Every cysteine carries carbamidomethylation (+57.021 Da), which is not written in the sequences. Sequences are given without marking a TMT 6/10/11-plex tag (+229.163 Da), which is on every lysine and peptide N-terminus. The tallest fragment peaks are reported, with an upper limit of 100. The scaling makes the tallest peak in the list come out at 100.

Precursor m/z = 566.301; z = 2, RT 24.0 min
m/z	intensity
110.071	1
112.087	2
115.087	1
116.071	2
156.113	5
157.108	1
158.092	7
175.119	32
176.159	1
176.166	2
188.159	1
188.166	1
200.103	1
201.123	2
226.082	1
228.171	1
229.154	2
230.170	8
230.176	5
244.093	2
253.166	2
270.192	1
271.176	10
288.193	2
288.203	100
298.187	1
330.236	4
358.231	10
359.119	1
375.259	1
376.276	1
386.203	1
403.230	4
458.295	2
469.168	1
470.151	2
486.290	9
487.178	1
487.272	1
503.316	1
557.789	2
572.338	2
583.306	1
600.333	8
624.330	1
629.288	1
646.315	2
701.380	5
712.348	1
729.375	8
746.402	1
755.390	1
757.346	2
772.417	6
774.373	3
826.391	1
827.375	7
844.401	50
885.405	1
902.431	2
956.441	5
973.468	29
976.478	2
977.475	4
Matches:
  QQNEDLR	near certain
Calculated mass: 1130.5883 Da | Share of listed intensity explained: 76% | Bond coverage: 6 of 6
Explained peaks:
| m/z | ion |
|---|---|
| 175.119 | y(1) |
| 288.203 | y(2) |
| 403.230 | y(3) |
| 646.315 | y(5) |
| 774.373 | y(6) |
| 358.231 | b(1) |
| 486.290 | b(2) |
| 600.333 | b(3) |
| 729.375 | b(4) |
| 844.401 | b(5) |
| 157.108 | y(1)-H2O |
| 158.092 | y(1)-NH3 |
| 270.192 | y(2)-H2O |
| 271.176 | y(2)-NH3 |
| 386.203 | y(3)-NH3 |
| 629.288 | y(5)-NH3 |
| 757.346 | y(6)-NH3 |
| 583.306 | b(3)-NH3 |
| 712.348 | b(4)-NH3 |
| 826.391 | b(5)-H2O |
| 827.375 | b(5)-NH3 |
| 330.236 | a(1) |
| 458.295 | a(2) |
| 572.338 | a(3) |
| 701.380 | a(4) |
| 557.789 | precursor-NH3 2+ |
| 226.082 | int NE-H2O |
| 244.093 | int NE |
| 359.119 | int NED |
| 487.178 | int QNED |
| 112.087 | Imm-R-NH3 |
| 230.170 | whole tag |

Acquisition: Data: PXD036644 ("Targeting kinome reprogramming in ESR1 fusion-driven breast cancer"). The study's record names Homo sapiens and Mus musculus. Conditions of this sample: material: patient-derived xenograft tumor; clinical group: ER-positive breast cancer; fraction: 04. Enzyme: trypsin. The measurements used LTQ Orbitrap as the mass spectrometer and HCD for fragmentation.